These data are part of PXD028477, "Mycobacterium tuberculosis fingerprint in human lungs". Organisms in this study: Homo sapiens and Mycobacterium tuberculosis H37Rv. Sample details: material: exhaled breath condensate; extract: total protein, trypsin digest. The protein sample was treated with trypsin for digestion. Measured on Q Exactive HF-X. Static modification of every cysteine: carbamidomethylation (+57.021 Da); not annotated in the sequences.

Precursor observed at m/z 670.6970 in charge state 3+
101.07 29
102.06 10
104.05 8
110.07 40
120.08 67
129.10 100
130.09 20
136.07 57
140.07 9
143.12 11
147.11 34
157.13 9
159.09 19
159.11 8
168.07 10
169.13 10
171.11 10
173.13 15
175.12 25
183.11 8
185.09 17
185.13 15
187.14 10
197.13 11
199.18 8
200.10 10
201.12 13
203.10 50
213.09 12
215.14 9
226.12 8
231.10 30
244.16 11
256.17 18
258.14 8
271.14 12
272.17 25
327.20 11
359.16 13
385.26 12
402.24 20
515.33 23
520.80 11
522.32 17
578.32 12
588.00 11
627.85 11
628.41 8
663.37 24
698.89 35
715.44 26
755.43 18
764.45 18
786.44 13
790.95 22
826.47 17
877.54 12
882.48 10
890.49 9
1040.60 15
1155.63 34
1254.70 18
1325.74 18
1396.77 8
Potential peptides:
  TEQAALAAVDYINKHLPR (confidence 0.99)
Mods: none; Chemical formula: C89H144N26O27; Theoretical neutral mass: 2009.0694 Da; Precursor mass error: -0.1 ppm; Matched intensity: 58%; Taxon: Bos taurus; Measured neutral mass: 2009.069 Da; Termini: one end was not made by the enzyme; Order not fixed by the main ion series: T1-E2, N13-K14
Identified fragments: 101.07 imm. Q, 102.06 imm. E, 110.07 imm. H, 136.07 imm. Y, 143.12 int AV-CO, 157.13 int AL-CO, 171.11 int AV, 175.12 y1, 185.13 int AL, 200.10 int QA, 203.10 a2, 213.09 b2-H2O, 231.10 b2, 256.17 int AAL, 271.14 int QAA, 272.17 y2, 327.20 int AALA, 359.16 b3, 385.26 y3, 520.80 y8++, 522.32 y4, 578.32 y9++, 627.85 y10++, 663.37 y11++, 698.89 y12++, 755.43 y13++, 764.45 y6, 790.95 y14++, 826.47 y15++, 877.54 y7, 890.49 y16++, 1040.60 y8, 1155.63 y9, 1254.70 y10, 1325.74 y11, 1396.77 y12